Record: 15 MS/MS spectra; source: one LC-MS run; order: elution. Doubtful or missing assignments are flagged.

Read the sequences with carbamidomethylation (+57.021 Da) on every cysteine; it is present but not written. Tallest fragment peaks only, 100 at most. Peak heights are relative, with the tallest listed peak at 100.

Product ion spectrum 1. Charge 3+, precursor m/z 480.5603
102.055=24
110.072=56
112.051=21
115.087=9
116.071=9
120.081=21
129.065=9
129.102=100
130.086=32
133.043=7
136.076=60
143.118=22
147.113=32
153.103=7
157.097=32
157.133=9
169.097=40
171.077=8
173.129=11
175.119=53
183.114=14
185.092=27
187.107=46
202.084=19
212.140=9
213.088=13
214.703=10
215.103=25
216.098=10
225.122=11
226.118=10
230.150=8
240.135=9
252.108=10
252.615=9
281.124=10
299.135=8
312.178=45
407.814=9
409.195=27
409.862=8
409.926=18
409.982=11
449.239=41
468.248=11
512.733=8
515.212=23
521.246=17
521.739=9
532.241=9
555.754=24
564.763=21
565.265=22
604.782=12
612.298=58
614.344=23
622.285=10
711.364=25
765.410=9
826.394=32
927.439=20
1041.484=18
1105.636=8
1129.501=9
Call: unassigned

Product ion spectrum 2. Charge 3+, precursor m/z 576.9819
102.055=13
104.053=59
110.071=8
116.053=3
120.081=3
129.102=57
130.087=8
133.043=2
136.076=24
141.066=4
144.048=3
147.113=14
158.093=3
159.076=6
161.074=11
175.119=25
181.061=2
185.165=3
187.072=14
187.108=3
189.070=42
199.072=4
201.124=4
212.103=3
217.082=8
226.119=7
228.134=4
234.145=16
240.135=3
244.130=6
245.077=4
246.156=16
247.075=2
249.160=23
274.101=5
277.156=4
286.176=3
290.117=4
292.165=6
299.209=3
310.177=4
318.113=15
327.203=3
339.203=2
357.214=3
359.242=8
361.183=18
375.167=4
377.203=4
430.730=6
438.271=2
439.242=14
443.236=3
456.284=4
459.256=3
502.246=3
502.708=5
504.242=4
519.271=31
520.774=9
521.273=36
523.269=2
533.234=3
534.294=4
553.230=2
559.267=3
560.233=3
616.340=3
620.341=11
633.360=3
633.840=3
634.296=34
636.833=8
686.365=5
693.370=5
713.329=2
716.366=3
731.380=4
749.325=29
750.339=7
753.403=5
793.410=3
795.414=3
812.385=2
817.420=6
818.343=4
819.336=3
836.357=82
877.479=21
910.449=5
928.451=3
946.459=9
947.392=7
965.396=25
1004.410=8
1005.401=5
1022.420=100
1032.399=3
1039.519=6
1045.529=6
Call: IDKVGGIVETNRPDSK with an M+1 precursor [probable, 90%]
Fragment annotation:
- imm. E, 102.055
- y1-18, 129.102
- y1-17, 130.087
- y1, 147.113
- a2, 201.124
- y2, 234.145
- b6-17^2, 277.156
- b3-18, 339.203
- b3, 357.214
- b4-18, 438.271
- b4, 456.284
- y9^2, 523.269
- y12^2, 636.833
- y13^2, 686.365
- y6, 716.366
- y7, 817.420
- y8-18, 928.451
- y8, 946.459
- y9, 1045.529

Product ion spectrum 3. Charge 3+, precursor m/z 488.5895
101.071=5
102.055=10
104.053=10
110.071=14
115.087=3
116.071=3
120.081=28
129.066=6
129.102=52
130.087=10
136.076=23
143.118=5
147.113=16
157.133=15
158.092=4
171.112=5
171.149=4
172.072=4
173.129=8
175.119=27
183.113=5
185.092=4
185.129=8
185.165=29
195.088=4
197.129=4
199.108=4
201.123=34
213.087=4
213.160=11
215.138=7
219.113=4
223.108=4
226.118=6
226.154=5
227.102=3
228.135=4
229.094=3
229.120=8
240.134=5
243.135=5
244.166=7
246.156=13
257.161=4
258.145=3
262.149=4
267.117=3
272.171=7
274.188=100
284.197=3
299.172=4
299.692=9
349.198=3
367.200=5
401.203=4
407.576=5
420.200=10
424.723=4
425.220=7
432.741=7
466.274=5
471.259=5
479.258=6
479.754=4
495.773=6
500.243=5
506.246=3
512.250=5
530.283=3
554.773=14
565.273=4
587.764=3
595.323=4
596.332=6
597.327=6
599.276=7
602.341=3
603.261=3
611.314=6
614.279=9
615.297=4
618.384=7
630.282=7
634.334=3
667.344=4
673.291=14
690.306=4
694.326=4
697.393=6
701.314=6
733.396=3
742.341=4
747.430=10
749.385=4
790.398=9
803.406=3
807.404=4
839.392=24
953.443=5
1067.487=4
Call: LVALNNPQNGHMR [secure, 99%]
Fragment annotation:
- imm. Q, 101.071
- imm. M, 104.053
- imm. H, 110.071
- y1-17, 158.092
- y1, 175.119
- a2, 185.165
- b2, 213.160
- b3, 284.197
- y7^2, 420.200
- y4, 500.243
- y5, 614.279
- y6, 742.341
- y7, 839.392
- y8, 953.443
- y9, 1067.487

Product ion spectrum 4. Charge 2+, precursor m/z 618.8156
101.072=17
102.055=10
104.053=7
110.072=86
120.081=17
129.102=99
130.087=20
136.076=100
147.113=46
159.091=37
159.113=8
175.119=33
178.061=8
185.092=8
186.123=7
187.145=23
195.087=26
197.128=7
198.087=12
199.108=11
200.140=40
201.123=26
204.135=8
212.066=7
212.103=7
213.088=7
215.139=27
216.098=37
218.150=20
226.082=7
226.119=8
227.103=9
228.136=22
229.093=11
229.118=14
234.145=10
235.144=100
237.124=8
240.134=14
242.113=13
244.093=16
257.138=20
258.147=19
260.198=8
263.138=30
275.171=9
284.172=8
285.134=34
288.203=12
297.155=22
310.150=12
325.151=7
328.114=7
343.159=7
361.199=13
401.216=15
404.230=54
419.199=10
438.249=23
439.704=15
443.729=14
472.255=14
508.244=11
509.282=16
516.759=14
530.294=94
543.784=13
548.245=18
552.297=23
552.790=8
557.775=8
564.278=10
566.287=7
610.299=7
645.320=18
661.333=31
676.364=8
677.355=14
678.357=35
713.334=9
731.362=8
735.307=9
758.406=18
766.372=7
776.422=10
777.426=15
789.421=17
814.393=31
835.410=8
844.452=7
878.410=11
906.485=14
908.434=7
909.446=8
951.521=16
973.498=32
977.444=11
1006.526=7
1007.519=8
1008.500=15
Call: YVSQLDPAQSK with an M+1 precursor [secure, 99%]
Fragment annotation:
- imm. Q, 101.072
- y1-18, 129.102
- y1-17, 130.087
- imm. Y, 136.076
- y1, 147.113
- y2, 234.145
- a2, 235.144
- y5-17^2, 257.138
- b2, 263.138
- internal PAQ, 297.155
- y5, 530.294
- y6, 645.320
- y7, 758.406
- y9, 973.498

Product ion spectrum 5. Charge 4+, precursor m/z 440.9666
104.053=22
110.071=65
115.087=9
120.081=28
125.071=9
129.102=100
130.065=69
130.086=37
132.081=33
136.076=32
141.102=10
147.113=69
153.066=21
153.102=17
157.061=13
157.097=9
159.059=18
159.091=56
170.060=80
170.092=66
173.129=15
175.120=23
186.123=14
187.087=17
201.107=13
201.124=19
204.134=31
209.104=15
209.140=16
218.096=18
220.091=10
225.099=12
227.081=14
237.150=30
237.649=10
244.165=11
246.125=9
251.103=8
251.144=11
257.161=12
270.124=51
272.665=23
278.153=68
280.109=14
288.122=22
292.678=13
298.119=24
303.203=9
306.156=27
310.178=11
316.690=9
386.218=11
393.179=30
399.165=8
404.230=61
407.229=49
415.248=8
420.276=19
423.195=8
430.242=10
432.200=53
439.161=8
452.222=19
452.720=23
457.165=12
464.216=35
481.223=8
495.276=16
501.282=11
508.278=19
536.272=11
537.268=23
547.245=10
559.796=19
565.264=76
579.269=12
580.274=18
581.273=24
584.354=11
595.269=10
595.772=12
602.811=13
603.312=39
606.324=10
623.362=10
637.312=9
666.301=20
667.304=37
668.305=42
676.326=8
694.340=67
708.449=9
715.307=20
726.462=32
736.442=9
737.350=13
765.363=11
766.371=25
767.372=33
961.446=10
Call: not identified

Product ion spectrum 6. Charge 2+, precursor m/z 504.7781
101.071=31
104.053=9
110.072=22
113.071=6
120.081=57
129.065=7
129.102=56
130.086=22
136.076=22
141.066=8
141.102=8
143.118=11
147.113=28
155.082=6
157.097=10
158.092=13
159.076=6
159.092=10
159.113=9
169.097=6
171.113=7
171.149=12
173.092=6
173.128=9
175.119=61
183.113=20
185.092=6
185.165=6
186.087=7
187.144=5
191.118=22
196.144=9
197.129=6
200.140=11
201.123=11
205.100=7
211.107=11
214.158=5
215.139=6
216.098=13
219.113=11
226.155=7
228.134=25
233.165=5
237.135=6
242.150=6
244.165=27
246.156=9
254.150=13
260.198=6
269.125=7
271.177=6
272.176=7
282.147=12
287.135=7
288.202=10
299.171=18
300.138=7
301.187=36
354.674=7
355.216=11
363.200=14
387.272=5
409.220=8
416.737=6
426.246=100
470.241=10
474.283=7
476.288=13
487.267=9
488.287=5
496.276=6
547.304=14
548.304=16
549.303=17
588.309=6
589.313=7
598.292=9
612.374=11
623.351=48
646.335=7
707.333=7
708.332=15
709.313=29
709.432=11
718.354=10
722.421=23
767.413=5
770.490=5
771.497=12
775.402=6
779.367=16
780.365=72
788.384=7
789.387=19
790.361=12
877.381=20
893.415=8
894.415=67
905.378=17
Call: ASQVFLSTR [secure, 99%]
Fragment annotation:
- imm. Q, 101.071
- imm. F, 120.081
- b2-18, 141.066
- y1-17, 158.092
- b2, 159.076
- y1, 175.119
- b3-18, 269.125
- b3, 287.135
- y3, 363.200
- y7-18^2, 416.737
- y4, 476.288
- y5, 623.351
- y6, 722.421

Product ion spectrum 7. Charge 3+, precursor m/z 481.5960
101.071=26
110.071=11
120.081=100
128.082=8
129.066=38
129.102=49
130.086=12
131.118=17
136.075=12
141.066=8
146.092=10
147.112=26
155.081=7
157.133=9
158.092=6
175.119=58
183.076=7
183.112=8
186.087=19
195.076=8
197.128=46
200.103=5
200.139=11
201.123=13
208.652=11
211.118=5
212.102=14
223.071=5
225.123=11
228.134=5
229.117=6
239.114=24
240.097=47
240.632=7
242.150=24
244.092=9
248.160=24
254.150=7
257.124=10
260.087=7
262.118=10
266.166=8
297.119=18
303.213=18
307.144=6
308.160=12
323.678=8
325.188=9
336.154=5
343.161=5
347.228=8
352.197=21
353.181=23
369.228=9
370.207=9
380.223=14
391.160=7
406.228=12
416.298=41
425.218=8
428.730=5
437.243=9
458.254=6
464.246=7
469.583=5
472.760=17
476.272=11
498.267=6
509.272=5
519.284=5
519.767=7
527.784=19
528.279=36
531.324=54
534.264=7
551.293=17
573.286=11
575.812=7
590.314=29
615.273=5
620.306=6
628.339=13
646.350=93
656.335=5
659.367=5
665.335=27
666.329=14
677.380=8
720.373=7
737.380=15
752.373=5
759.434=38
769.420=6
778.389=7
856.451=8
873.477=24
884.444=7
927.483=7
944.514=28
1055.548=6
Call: QQLQANLDDLKR with an M+1 precursor [secure, 99%]
Fragment annotation:
- a1, 101.071
- y1-17, 158.092
- y1, 175.119
- internal AN, 186.087
- internal QA, 200.103
- y3-17^2, 200.139
- internal LD-28, 201.123
- y3^2, 208.652
- internal NL, 228.134
- internal LD, 229.117
- b2-18, 239.114
- b2-17, 240.097
- internal QL, 242.150
- b2, 257.124
- y4^2, 266.166
- y2, 303.213
- y5^2, 323.678
- internal NLD, 343.161
- b3-18, 352.197
- b3-17, 353.181
- b3, 370.207
- y6^2, 380.223
- y3, 416.298
- y7-17^2, 428.730
- y7^2, 437.243
- y8-17^2, 464.246
- y8^2, 472.760
- b4, 498.267
- y9-18^2, 527.784
- y9-17^2, 528.279
- y4, 531.324
- b5-18, 551.293
- y5-18, 628.339
- y5, 646.350
- b6-18, 665.335
- y6, 759.434
- y7-17, 856.451
- y7, 873.477
- y8-17, 927.483
- y8, 944.514
- y9-17, 1055.548

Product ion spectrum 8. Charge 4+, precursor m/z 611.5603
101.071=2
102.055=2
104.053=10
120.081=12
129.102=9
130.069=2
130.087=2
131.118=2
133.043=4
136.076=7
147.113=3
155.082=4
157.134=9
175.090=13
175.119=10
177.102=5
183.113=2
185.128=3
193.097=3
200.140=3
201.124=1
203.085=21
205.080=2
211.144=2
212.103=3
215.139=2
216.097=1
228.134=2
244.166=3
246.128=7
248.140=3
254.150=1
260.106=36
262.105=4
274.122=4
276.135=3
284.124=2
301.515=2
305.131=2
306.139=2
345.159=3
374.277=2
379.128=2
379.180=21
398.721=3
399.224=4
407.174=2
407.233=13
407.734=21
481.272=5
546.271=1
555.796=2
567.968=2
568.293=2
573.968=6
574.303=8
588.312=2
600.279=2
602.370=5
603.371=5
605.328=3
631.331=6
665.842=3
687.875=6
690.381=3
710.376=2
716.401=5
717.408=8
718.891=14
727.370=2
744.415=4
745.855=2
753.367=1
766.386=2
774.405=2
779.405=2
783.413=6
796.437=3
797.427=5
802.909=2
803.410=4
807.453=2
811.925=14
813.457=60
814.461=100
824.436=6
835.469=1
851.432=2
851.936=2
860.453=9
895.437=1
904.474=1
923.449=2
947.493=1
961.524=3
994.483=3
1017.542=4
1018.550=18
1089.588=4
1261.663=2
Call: QVGYTSSPGEGGIVNFKEFNRR with an M+1 precursor [probable, 90%]
Fragment annotation:
- a1, 101.071
- imm. E, 102.055
- imm. F, 120.081
- imm. Y, 136.076
- y1, 175.119
- a2, 200.140
- b2, 228.134
- y8^2, 555.796
- y15^3, 573.968
- y15^3 13C, 574.303
- y9^2, 605.328
- y11^2, 690.381
- y12-17^2, 710.376
- y12^2, 718.891
- y13-18^2, 774.405
- y13^2, 783.413
- y14-18^2, 802.909
- y14-17^2, 803.410
- y14^2, 811.925
- y15-17^2, 851.936
- y15^2, 860.453
- y17^2, 947.493

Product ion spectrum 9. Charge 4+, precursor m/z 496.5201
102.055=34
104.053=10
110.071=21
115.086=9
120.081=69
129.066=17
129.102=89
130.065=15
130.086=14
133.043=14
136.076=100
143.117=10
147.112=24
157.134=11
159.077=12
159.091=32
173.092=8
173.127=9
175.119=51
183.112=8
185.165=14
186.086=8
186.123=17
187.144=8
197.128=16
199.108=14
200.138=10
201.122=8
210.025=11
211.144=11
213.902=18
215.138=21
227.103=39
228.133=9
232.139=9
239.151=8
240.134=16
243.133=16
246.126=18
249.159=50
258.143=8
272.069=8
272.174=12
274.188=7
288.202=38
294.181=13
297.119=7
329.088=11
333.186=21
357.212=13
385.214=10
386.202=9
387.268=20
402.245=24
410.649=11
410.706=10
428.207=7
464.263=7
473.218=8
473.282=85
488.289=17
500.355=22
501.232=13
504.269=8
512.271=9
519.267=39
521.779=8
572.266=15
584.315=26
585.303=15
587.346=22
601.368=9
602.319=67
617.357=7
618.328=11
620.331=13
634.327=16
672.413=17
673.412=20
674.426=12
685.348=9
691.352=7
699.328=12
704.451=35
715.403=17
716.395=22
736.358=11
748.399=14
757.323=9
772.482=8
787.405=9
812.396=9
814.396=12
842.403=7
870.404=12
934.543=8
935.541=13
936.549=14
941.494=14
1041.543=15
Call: GKAEDALEKVPEIEANIR with an M+1 precursor [secure, 99%]
Fragment annotation:
- imm. E, 102.055
- b3-18^2, 120.081
- y1, 175.119
- b2, 186.123
- b3-18, 239.151
- b3-17, 240.134
- y2, 288.202
- internal EKV, 357.212
- y3-17, 385.214
- b4, 386.202
- y3, 402.245
- y4, 473.282
- b5, 501.232
- b10-18^2, 512.271
- b6, 572.266
- y5-18, 584.315
- y5-17, 585.303
- y5, 602.319
- b12^2, 634.327
- b7, 685.348
- y6, 715.403
- b8, 814.396
- y8, 941.494
- b10, 1041.543

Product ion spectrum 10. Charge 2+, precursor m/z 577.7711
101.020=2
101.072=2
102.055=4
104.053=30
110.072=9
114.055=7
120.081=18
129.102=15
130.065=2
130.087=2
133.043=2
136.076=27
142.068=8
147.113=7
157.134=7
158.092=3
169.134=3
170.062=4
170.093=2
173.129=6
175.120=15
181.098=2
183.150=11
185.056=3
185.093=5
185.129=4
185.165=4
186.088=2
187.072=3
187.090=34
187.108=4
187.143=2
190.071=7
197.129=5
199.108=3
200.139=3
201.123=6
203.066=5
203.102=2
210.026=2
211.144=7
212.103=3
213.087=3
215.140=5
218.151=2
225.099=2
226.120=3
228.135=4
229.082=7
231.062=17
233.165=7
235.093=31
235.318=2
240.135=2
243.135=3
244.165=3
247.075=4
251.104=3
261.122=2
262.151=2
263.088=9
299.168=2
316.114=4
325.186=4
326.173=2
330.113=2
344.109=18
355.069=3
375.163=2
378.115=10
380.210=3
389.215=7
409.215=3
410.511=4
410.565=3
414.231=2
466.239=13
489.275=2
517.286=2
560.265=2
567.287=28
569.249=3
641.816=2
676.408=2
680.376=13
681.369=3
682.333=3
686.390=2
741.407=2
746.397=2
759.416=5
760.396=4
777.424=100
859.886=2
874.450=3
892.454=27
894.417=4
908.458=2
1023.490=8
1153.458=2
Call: MMDPLTGFSR [secure, 99%]
Fragment annotation:
- imm. M, 104.053
- imm. F, 120.081
- y1-17, 158.092
- y1, 175.120
- internal PL-28, 183.150
- internal DP-28, 185.093
- internal LT-28, 187.143
- internal LT-18, 197.129
- internal PL, 211.144
- internal DP, 213.087
- internal LT, 215.140
- a2, 235.093
- internal MD, 247.075
- y2, 262.151
- b2, 263.088
- internal DPL, 326.173
- b3, 378.115
- y7-18^2, 380.210
- y7^2, 389.215
- y3, 409.215
- y4, 466.239
- y5, 567.287
- precursor-17^2, 569.249
- y6, 680.376
- y7-18, 759.416
- y7-17, 760.396
- y7, 777.424
- y8-18, 874.450
- y8, 892.454
- y9, 1023.490

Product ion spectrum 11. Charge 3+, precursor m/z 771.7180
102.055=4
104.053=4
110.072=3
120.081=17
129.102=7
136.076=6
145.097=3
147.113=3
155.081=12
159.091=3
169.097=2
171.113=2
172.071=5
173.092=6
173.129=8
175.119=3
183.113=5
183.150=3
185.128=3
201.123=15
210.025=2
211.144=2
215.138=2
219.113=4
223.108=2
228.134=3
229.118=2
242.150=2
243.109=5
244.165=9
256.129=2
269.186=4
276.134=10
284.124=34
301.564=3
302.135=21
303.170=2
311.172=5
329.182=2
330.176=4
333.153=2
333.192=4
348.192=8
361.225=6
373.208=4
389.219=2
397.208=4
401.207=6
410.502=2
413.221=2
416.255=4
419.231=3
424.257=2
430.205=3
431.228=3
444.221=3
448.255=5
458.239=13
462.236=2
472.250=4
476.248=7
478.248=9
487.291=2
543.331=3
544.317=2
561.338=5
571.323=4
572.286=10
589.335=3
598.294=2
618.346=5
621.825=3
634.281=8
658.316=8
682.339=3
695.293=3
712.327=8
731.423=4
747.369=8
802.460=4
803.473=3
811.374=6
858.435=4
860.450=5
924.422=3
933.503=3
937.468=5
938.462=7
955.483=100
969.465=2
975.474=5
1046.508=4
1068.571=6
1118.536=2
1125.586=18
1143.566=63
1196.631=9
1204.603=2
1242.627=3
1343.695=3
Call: NGANPGFHEAIGDVMALSVSTPK with an M+1 precursor [favoured, 70%]; alternatively something else [outside chance, 30%]
Fragment annotation:
- imm. E, 102.055
- imm. M, 104.053
- imm. H, 110.072
- imm. F, 120.081
- y1-18, 129.102
- y1, 147.113
- b2, 172.071
- b3, 243.109
- y2, 244.165
- y6, 618.346
- y7, 731.423
- y8, 802.460
- y9, 933.503
- b20-18^2, 975.474
- y12, 1204.603

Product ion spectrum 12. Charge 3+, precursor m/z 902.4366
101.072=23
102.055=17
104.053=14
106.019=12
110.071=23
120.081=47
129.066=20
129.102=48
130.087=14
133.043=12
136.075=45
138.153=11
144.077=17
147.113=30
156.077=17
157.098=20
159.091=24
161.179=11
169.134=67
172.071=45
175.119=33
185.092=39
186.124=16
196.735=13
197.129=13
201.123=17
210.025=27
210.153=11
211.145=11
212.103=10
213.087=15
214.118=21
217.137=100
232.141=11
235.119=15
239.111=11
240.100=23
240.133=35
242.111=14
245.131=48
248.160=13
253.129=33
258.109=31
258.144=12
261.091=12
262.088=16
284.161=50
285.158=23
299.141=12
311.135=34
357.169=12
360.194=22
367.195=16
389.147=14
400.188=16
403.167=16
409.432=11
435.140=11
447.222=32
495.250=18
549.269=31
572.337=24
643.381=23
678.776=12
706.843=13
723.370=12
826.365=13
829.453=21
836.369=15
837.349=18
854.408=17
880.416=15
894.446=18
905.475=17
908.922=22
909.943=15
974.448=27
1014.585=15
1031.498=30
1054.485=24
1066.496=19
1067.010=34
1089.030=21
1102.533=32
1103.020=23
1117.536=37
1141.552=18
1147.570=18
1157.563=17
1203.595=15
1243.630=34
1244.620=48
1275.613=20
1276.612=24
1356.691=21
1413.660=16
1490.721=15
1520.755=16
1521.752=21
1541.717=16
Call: LMEQAALMFQEHGTPDTAALCLEK with an M+1 precursor [secure, 98%]
Fragment annotation:
- imm. Q, 101.072
- imm. E, 102.055
- imm. M, 104.053
- imm. H, 110.071
- imm. F, 120.081
- y1-18, 129.102
- y1-17, 130.087
- imm. C(cam), 133.043
- y1, 147.113
- a2, 217.137
- b2, 245.131
- y2-18, 258.144
- y6^2, 367.195
- internal MEQ, 389.147
- y4, 549.269
- y13^2, 706.843
- y8, 905.475
- y16^2, 908.922
- y17^2, 974.448
- y19^2, 1066.496
- y10, 1117.536
- y21-17^2, 1157.563
- y12, 1275.613
- y12 13C, 1276.612
- y14, 1541.717

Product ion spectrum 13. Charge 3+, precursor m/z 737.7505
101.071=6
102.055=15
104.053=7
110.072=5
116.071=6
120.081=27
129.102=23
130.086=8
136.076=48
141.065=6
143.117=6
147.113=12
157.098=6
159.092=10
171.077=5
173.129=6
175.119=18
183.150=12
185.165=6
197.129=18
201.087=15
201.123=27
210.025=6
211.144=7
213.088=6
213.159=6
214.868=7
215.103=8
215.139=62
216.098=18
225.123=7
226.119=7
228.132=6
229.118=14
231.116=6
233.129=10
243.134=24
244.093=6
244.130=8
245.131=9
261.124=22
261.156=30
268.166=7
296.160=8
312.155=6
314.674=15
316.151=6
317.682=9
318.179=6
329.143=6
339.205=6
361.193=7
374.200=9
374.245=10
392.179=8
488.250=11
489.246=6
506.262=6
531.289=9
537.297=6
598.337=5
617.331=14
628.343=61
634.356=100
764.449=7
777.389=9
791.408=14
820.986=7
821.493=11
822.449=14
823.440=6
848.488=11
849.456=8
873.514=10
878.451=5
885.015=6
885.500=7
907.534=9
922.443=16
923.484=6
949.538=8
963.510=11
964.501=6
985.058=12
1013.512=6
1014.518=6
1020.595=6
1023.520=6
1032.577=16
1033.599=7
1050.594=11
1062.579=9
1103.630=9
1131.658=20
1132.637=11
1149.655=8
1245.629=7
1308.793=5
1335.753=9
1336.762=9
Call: unknown

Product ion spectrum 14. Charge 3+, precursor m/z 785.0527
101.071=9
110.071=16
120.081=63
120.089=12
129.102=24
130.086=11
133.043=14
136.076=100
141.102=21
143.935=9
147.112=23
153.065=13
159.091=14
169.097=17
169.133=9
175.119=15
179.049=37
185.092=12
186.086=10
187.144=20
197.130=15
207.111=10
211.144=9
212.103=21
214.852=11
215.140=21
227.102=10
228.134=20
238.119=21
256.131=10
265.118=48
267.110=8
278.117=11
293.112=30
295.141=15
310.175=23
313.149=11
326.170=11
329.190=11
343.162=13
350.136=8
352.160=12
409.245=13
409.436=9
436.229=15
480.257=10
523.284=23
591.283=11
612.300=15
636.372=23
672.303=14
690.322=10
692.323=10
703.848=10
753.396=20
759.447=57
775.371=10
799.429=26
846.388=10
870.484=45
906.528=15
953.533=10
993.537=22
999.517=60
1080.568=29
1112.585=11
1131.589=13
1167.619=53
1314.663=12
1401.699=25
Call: YEGGSTIYGPNTLEAYINVYK with an M+1 precursor [secure, 98%]
Fragment annotation:
- y1-18, 129.102
- y1-17, 130.086
- imm. Y, 136.076
- y1, 147.112
- a2, 265.118
- b2, 293.112
- internal PNT-18, 295.141
- y2, 310.175
- internal PNT, 313.149
- b3, 350.136
- y3, 409.245
- y4, 523.284
- y5, 636.372
- b7-18, 690.322
- y6, 799.429
- y7, 870.484
- y8, 999.517
- y9, 1112.585

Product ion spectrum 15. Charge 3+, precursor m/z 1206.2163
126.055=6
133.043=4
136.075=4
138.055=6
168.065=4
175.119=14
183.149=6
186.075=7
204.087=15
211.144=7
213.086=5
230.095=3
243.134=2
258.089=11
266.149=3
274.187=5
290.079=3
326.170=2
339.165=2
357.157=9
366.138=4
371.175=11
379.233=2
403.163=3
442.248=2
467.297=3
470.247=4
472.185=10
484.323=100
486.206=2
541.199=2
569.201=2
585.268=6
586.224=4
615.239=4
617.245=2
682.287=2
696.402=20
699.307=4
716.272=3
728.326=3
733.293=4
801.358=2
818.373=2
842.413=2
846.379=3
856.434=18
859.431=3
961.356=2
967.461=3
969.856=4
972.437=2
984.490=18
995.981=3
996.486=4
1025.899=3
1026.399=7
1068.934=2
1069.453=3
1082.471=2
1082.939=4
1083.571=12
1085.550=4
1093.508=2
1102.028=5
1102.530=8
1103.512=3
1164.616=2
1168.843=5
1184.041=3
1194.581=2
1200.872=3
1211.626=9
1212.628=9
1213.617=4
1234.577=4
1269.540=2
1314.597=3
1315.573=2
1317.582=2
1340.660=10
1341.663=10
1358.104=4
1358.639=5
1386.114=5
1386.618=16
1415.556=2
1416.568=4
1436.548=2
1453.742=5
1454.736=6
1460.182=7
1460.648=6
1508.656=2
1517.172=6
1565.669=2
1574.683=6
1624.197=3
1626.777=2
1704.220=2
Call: LPCVDNFGSCTYPDLCELLEQVQCPDPIVR with a sodium ion in place of a proton (+21.982 Da); the site is not settled [probable, 90%]
Fragment annotation:
- imm. C(cam), 133.043
- imm. Y, 136.075
- y1, 175.119
- a2, 183.149
- b2, 211.144
- internal PD, 213.086
- internal PC-28, 230.095
- internal LE, 243.134
- internal PC, 258.089
- y2, 274.187
- internal PDL, 326.170
- internal PCV, 357.157
- b3, 371.175
- a4, 442.248
- y4-17, 467.297
- b4, 470.247
- internal PCVD, 472.185
- y4, 484.323
- b5, 585.268
- internal PCVDN, 586.224
- b6-17, 682.287
- y6, 696.402
- b6, 699.307
- internal PCVDNF, 733.293
- b7, 846.379
- y7, 856.434
- y14^2, 859.431
- y8-17, 967.461
- y8, 984.490
- y16^2, 995.981
- y16^2 13C, 996.486
- y9, 1083.571
- y18-17^2, 1093.508
- y18^2, 1102.028
- y18^2 13C, 1102.530
- y10-17, 1194.581
- y10, 1211.626
- y10 13C, 1212.628
- y11, 1340.660
- y11 13C, 1341.663
- y23^2, 1386.114
- y12, 1453.742
- y12 13C, 1454.736
- y26-17^2, 1565.669

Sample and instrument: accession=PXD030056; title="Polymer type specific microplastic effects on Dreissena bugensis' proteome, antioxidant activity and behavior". The sample was sourced from Dreissena rostriformis bugensis. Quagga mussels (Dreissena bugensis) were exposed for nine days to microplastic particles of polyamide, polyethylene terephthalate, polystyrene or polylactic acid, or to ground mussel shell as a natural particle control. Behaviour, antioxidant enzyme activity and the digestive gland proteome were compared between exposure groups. Sample details: material: digestive gland. Enzyme: trypsin. The instrument was Q Exactive HF-X.